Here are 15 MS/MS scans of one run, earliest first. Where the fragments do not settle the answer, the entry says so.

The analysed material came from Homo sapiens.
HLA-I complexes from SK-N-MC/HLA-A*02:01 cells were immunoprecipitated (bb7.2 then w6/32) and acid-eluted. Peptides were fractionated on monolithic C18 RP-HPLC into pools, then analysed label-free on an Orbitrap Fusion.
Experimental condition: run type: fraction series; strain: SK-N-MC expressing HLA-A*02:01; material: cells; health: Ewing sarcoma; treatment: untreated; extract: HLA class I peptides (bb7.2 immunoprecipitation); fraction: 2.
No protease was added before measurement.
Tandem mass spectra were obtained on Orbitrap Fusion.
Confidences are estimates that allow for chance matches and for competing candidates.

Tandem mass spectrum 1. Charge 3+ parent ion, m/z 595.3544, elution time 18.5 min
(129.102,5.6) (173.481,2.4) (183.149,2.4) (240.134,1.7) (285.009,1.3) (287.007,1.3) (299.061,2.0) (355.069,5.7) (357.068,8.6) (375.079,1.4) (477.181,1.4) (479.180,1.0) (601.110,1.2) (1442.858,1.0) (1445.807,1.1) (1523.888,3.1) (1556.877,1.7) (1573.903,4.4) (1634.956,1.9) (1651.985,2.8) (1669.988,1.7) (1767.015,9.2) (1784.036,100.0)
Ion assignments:
1445.807  y12
1573.903  y13 +K
1523.888  b13
1651.985  b14 +K
1556.877  y13-NH3
1669.988  y14-NH3
1634.956  b14-NH3
183.149  a2
1784.036  precursor
Putative IDs:
1. PLKEKKKQVQTSQKN - 75%

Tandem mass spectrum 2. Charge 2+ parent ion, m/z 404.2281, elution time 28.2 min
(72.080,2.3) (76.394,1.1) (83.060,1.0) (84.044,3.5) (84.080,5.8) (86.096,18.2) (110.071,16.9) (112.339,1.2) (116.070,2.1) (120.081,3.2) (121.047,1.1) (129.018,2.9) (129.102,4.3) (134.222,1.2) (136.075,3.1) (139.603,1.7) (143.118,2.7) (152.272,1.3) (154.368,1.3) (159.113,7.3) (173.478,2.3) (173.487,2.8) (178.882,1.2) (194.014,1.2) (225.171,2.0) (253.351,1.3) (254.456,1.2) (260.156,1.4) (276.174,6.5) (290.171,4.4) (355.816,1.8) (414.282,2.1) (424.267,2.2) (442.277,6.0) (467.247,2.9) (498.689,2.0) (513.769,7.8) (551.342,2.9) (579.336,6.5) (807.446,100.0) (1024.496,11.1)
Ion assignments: nothing assigned
Putative IDs: none found

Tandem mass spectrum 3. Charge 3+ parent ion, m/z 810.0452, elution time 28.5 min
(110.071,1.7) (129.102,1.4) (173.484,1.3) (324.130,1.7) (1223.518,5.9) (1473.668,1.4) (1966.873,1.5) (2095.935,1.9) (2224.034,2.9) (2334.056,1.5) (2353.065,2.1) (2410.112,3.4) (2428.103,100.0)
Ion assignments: nothing assigned
Putative IDs: unassigned

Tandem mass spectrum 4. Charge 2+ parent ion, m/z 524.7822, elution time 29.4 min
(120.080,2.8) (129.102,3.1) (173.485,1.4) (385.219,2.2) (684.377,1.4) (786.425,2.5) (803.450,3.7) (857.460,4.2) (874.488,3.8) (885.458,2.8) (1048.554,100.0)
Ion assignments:
385.219  b3 +RLD
684.377  b6 +KGN
885.458  b8-NH3
1048.554  precursor
120.080  immonium F
Putative IDs:
1. RLDKGNFAGA - 60%

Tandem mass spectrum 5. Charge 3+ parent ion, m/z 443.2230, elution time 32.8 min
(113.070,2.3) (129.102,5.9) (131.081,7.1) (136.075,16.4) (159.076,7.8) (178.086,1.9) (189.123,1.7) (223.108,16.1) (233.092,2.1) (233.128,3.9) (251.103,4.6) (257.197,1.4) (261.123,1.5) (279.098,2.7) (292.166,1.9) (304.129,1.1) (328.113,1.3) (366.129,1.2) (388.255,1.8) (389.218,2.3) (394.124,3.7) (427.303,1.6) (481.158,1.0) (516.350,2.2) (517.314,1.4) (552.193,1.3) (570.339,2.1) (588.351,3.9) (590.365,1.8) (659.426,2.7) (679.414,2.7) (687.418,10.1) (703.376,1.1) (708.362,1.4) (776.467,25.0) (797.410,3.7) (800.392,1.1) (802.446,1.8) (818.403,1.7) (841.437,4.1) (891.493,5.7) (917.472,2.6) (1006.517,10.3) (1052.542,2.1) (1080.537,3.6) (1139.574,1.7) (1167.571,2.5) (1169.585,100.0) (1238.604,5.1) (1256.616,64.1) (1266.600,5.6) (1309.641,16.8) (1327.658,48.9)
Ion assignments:
189.123  y2 +VA
388.255  y4 +KA
516.350  y5 +K
679.414  y6 +Y
776.467  y7 +P
891.493  y8 +D
1006.517  y9 +D
1169.585  y10 +Y
1256.616  y11 +S
159.076  b2 +AS
552.193  b5 +YDD
1238.604  b11
304.129  b3-H2O
131.081  a2
1327.658  precursor
223.108  internal SY-CO
233.092  internal SY-H2O
233.128  internal PY-CO
251.103  internal SY
257.197  internal KK
261.123  internal PY
279.098  internal YD
292.166  internal YK
328.113  internal DDP
366.129  internal SYD
389.218  internal PYK
394.124  internal YDD
427.303  internal KKAV
481.158  internal SYDD
517.314  internal PYKK
588.351  internal PYKKA
687.418  internal PYKKAV
136.075  immonium Y
Putative IDs:
1. ASYDDPYKKAVA - 99%

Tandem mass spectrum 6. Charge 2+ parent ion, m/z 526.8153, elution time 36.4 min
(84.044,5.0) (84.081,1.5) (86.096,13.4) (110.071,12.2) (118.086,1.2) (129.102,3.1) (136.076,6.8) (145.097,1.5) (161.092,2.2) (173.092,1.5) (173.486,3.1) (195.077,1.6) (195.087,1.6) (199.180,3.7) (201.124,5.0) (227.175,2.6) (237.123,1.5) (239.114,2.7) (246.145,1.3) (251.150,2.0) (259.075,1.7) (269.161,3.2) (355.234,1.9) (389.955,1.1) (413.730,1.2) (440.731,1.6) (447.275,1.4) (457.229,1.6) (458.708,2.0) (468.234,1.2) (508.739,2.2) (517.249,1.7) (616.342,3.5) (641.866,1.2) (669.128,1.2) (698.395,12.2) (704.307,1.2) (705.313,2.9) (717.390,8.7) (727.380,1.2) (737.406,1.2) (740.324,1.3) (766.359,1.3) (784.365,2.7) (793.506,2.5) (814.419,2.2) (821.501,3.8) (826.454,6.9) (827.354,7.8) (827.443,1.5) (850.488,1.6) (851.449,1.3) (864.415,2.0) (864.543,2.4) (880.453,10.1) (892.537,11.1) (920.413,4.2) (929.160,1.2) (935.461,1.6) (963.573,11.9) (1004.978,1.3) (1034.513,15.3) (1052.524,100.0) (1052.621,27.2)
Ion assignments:
161.092  y2 +AA
698.395  y8
826.454  y9 +Q
413.730  y9^2
227.175  b2 +IL
355.234  b3 +Q
821.501  b8
892.537  b9 +A
963.573  b10 +A
199.180  a2
793.506  a8
864.543  a9
1052.621  precursor
84.044  immonium Q-NH3
86.096  immonium L/I
Putative IDs:
1. ILQPRAAAAAA - 80%
Probable co-eluting peptide: ATYTGRVDAV (2+), giving y1 118.086, b2 173.092, y6 616.342, y7 717.390, b8 864.415, y8 880.453, b9 935.461

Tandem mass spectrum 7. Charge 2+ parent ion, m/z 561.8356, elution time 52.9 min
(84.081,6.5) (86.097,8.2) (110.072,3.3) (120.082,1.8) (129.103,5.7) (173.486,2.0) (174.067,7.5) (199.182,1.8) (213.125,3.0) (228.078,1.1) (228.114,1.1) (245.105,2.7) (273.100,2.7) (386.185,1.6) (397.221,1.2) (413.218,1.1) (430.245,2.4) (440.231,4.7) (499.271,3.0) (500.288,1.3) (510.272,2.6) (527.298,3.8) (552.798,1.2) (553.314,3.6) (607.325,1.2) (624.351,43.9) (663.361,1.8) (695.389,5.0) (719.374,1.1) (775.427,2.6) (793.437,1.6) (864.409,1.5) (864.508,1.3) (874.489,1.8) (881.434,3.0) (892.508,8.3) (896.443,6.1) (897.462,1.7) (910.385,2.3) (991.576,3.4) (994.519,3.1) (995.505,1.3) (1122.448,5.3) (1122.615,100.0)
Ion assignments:
624.351  y5
695.389  y6 +A
892.508  b8
991.576  b9 +V
607.325  y5-NH3
874.489  b8-H2O
864.508  a8
553.314  precursor-NH3^2
84.081  immonium K-NH3
86.097  immonium L/I
110.072  immonium H
Putative IDs:
1. SLKVAHQQVL - 30%

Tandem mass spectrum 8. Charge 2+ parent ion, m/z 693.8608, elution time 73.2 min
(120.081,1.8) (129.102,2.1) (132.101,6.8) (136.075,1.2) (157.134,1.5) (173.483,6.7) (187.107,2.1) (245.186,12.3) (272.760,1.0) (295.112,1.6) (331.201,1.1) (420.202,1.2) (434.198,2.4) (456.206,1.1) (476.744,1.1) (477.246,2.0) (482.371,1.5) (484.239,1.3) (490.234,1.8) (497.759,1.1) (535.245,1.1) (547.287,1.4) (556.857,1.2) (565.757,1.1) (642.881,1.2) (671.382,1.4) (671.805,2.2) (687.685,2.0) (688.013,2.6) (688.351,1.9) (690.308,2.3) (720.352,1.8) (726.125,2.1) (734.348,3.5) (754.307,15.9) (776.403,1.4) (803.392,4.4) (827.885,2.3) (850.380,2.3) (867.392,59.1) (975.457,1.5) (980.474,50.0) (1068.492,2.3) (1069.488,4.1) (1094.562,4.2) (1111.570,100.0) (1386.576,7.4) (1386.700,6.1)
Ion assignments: nothing assigned
Putative IDs: no reliable match

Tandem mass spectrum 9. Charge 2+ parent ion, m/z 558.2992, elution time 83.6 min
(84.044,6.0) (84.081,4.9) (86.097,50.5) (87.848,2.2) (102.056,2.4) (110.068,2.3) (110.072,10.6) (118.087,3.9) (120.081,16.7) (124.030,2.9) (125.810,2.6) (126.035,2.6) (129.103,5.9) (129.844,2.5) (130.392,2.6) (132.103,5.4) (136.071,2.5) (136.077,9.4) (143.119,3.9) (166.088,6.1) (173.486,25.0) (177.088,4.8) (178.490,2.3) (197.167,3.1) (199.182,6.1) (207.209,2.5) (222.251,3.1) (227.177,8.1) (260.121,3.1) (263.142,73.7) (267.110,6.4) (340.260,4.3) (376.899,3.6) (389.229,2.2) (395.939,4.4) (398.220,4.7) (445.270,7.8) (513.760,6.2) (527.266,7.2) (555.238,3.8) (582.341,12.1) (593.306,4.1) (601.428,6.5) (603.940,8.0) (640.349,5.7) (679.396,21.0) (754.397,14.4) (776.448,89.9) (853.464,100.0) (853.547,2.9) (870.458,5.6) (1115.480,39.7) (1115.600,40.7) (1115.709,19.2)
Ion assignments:
166.088  y1 +F
263.142  y2 +P
398.220  b3 +FLH
527.266  b4 +E
640.349  b5 +L
754.397  b6 +N
853.464  b7 +V
1115.600  precursor
267.110  internal HE
84.044  immonium E-H2O
86.097  immonium L/I
102.056  immonium E
110.072  immonium H
120.081  immonium F
Putative IDs:
1. FLHELNVPF - 95%

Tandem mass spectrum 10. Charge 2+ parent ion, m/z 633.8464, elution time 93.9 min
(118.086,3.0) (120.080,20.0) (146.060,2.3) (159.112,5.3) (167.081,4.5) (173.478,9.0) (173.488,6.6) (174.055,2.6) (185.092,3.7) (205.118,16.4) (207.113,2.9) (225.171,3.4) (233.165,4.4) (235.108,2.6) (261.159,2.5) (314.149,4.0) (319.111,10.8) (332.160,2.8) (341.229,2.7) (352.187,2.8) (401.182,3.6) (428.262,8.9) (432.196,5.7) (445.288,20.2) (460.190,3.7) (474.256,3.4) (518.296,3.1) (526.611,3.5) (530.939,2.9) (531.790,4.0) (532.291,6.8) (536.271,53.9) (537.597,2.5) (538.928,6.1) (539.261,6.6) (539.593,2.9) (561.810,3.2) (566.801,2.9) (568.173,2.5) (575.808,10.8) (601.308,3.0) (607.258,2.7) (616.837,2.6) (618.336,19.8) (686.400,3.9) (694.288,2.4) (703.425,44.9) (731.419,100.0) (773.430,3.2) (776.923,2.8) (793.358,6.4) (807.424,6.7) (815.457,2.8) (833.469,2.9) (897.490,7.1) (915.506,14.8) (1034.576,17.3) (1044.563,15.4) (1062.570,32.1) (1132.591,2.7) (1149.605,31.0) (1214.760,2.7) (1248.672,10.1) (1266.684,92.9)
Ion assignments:
118.086  y1 +V
205.118  y2 +S
536.271  y5 +PAY
261.159  b2 +FI
618.336  b5 +M[Oxidation]LP
731.419  b6 +L
1062.570  b9 +PAY
1149.605  b10 +S
1044.563  b9-H2O
233.165  a2
703.425  a6
1034.576  a9
1266.684  precursor
207.113  internal AY-CO
235.108  internal AY
332.160  internal PAY
120.080  immonium F
Putative IDs:
1. FIM[Oxidation]LPLPAYSV - 75%

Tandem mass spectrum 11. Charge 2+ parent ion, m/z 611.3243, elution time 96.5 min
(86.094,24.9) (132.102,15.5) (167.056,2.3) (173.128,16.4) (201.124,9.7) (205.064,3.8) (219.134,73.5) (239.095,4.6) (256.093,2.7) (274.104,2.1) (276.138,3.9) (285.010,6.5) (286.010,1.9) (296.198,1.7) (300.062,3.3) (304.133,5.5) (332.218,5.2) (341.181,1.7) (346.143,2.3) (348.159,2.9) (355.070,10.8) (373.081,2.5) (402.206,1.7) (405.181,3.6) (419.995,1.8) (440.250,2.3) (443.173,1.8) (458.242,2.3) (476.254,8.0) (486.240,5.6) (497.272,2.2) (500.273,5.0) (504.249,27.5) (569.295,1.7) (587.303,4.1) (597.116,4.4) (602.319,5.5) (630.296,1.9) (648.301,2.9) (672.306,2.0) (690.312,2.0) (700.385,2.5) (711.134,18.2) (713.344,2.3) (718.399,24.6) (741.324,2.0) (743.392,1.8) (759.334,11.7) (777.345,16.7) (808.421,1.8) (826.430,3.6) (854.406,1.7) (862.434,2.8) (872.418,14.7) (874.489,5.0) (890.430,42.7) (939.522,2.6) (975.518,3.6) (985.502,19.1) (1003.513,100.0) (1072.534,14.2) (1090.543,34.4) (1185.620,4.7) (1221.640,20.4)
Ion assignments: nothing assigned
Putative IDs: unidentified

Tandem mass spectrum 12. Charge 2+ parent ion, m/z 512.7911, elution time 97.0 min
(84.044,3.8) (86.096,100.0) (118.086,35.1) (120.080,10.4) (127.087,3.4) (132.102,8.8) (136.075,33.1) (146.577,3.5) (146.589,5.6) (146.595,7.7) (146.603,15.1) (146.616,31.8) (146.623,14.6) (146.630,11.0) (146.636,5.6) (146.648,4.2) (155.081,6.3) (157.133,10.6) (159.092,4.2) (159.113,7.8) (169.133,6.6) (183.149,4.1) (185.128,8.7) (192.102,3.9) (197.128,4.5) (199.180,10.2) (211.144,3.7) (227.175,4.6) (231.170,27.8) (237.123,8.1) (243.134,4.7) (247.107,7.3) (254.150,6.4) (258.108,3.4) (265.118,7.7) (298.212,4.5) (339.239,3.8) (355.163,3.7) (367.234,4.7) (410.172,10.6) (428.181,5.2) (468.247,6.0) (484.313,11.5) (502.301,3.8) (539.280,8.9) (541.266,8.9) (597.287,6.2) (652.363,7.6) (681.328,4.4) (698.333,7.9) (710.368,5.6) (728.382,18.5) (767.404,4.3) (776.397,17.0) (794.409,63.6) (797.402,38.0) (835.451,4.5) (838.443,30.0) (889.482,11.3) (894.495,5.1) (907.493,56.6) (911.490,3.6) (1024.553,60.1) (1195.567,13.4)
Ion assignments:
118.086  y1 +V
231.170  y2 +L
484.313  y5 +GPV
265.118  b2 +YT
428.181  b3 +Y
541.266  b4 +I
794.409  b7 +GPV
907.493  b8 +L
247.107  b2-H2O
410.172  b3-H2O
776.397  b7-H2O
889.482  b8-H2O
237.123  a2
127.087  internal GP-CO
155.081  internal GP
169.133  internal PV-CO
197.128  internal PV
254.150  internal GPV
367.234  internal IGPV
86.096  immonium L/I
136.075  immonium Y
Putative IDs:
1. YTYIGPVLV - 90%

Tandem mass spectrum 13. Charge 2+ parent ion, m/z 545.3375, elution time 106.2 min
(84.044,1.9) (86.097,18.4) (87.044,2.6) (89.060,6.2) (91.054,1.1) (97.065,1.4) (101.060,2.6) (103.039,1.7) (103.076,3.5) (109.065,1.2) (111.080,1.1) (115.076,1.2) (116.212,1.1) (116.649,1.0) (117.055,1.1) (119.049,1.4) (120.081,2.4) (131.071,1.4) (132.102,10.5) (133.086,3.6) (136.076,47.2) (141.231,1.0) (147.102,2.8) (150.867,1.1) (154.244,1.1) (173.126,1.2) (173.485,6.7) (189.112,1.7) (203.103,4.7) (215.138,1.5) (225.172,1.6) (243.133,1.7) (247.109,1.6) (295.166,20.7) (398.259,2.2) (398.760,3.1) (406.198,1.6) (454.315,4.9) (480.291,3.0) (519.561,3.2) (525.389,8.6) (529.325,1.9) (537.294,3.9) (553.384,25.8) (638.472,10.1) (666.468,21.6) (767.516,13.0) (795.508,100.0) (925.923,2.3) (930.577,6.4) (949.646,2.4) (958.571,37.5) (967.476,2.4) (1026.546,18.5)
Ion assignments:
132.102  y1 +I
295.166  y2 +Y
537.294  y4 +LE
553.384  b5
666.468  b6 +L
795.508  b7 +E
398.259  b7^2
958.571  b8 +Y
406.198  y3-H2O
525.389  a5
638.472  a6
767.516  a7
930.577  a8
215.138  internal LE-CO
243.133  internal LE
84.044  immonium E-H2O
86.097  immonium L/I
136.076  immonium Y
Putative IDs:
1. IARVILEYI - 85%

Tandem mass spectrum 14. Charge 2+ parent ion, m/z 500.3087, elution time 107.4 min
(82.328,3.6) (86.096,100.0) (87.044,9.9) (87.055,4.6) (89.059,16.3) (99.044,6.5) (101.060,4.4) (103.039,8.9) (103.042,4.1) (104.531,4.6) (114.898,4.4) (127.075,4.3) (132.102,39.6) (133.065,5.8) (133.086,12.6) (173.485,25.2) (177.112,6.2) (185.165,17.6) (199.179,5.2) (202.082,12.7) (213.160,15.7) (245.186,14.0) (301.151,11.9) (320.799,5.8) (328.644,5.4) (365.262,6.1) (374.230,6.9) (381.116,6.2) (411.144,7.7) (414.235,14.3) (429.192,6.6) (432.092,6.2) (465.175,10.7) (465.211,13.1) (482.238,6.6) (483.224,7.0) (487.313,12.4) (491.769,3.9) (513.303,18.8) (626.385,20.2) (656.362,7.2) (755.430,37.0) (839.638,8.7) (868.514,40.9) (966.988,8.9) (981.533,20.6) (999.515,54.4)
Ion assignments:
132.102  y1 +L
245.186  y2 +L
374.230  y3 +E
487.313  y4 +I
213.160  b2 +LV
414.235  b4 +SN
513.303  b5 +V
626.385  b6 +I
755.430  b7 +E
868.514  b8 +L
185.165  a2
202.082  internal SN
301.151  internal VSN
86.096  immonium L/I
87.055  immonium N
Putative IDs:
1. LVSNVIELL - 95%

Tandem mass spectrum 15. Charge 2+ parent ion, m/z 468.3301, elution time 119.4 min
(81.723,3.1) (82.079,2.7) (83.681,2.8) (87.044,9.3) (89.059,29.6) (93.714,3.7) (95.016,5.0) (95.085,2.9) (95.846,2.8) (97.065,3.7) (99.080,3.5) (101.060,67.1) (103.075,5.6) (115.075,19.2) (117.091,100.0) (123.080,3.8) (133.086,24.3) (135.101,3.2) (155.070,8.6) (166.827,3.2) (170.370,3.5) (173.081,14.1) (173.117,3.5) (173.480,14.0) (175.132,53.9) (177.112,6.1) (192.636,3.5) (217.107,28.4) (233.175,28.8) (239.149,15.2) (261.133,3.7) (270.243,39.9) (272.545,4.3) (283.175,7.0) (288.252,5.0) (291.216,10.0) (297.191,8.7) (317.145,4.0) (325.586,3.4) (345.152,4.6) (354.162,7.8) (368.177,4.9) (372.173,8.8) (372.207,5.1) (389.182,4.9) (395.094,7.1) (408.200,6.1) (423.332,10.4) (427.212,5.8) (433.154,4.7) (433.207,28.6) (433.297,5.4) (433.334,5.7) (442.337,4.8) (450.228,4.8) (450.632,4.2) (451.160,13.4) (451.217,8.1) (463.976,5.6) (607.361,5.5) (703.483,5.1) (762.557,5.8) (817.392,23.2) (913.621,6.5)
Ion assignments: nothing assigned
Putative IDs: not identified